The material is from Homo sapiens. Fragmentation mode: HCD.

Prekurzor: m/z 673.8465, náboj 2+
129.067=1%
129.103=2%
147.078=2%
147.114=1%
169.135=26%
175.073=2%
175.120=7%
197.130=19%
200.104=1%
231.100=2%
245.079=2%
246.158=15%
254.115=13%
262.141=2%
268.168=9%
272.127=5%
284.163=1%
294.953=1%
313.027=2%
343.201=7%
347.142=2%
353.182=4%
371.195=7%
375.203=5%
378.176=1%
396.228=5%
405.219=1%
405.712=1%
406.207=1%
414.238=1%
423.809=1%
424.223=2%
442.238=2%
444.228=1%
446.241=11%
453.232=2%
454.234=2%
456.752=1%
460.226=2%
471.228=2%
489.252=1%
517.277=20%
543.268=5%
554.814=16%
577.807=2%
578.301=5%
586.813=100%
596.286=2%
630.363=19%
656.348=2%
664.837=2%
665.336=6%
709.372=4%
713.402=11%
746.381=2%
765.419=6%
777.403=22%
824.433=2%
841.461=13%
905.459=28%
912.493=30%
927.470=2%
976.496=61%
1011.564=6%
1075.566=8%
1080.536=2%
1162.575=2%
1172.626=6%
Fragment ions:
* 175.120 = y1
* 246.158 = y2
* 375.203 = y3
* 446.241 = y4
* 517.277 = y5
* 630.363 = y6
* 777.403 = y7
* 905.459 = y8
* 453.232 = y8^2
* 976.496 = y9
* 1075.566 = y10
* 1172.626 = y11
* 586.813 = y11^2
* 175.073 = b2
* 272.127 = b3
* 371.195 = b4
* 442.238 = b5
* 713.402 = y7-CH4SO
* 841.461 = y8-CH4SO
* 444.228 = y8-H2O^2
* 912.493 = y9-CH4SO
* 1011.564 = y10-CH4SO
* 554.814 = y11-CH4SO^2
* 577.807 = y11-H2O^2
* 578.301 = y11-NH3^2
* 254.115 = b3-H2O
* 353.182 = b4-H2O
* 424.223 = b5-H2O
* 147.078 = a2
* 343.201 = a4
* 414.238 = a5
* 664.837 = precursor-H2O^2
* 665.336 = precursor-NH3^2
* 169.135 = internal PV-CO
* 197.130 = internal PV
* 200.104 = internal AQ
* 268.168 = internal PVA
* 284.163 = internal SPV
* 347.142 = internal AQM[Oxidation]
* 396.228 = internal PVAQ
* 460.226 = internal AQM[Oxidation]L
* 543.268 = internal PVAQM[Oxidation]
* 656.348 = internal PVAQM[Oxidation]L
Assignment: SSPVAQM[Oxidation]LAAEAR, probability 0.99
PTMs: oxidation on M7
Molecular formula: C55H95N17O20S
Calculated mass: 1345.6660 Da
Intensity explained: 92%
Protein's organism: Homo sapiens
Stretches of unproven order: none